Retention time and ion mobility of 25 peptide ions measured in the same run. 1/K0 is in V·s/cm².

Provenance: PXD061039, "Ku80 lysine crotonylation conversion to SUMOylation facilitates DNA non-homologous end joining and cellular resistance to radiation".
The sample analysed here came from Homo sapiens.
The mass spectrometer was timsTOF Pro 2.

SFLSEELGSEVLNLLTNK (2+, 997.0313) RT 87.2 min; 1/K0 = 1.177
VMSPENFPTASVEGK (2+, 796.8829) RT 33.8 min; 1/K0 = 1.043
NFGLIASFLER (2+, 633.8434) RT 76.5 min; 1/K0 = 0.961
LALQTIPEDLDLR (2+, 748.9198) RT 62.7 min; 1/K0 = 1.032
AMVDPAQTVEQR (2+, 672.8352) RT 20.9 min; 1/K0 = 0.978
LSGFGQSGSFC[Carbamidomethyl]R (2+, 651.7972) RT 22.6 min; 1/K0 = 0.946
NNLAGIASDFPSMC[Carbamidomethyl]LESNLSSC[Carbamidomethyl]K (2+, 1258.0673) RT 69.7 min; 1/K0 = 1.317
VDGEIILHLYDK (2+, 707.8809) RT 47.3 min; 1/K0 = 1.034
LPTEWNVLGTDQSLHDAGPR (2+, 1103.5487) RT 49.8 min; 1/K0 = 1.262
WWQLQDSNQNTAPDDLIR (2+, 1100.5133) RT 60.2 min; 1/K0 = 1.210
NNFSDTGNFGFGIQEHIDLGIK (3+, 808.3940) RT 75.4 min; 1/K0 = 0.987
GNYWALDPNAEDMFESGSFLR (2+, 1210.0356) RT 80.1 min; 1/K0 = 1.268
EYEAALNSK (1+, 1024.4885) RT 7.7 min; 1/K0 = 1.147
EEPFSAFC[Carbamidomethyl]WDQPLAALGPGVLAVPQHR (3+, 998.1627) RT 83.0 min; 1/K0 = 1.041
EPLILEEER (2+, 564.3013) RT 28.1 min; 1/K0 = 0.921
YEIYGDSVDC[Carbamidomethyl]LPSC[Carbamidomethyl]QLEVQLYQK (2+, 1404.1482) RT 66.8 min; 1/K0 = 1.340
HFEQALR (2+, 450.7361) RT 5.6 min; 1/K0 = 0.821
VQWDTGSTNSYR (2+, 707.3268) RT 16.8 min; 1/K0 = 0.965
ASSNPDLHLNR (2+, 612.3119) RT 7.7 min; 1/K0 = 0.924
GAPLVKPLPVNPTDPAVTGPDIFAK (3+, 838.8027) RT 63.1 min; 1/K0 = 0.975
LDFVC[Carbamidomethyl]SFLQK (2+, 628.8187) RT 59.8 min; 1/K0 = 0.945
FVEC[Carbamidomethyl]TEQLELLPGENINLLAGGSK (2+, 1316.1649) RT 77.0 min; 1/K0 = 1.348
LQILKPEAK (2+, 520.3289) RT 12.3 min; 1/K0 = 0.920
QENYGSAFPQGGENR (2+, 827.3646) RT 14.7 min; 1/K0 = 1.042
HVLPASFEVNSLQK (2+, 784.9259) RT 33.7 min; 1/K0 = 1.076